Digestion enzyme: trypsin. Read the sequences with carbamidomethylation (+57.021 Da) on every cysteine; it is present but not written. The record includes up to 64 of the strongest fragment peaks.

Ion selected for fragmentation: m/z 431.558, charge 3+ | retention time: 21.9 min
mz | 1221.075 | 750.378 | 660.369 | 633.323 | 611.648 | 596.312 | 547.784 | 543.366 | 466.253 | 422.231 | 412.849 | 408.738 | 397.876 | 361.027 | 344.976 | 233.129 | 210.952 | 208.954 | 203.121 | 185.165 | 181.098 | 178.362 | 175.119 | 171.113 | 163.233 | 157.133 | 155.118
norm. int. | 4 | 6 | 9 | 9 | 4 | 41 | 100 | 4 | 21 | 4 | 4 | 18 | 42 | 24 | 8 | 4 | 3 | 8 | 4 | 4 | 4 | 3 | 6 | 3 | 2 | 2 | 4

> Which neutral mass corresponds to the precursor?
Applying (m/z − 1.00728) × 3 yields 1291.652 Da.

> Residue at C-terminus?
Arginine (R)

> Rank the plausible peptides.
TPYDRPTTSVR
Est. probability: 99%

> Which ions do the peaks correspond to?
y9^2 at 547.78 | y10^3 at 397.88 | y10^2 at 596.31 | y8^2 at 466.25 | y7^2 at 408.74 | y6 at 660.37 | y1 at 175.12 | b2-H2O at 181.10 | a2 at 171.11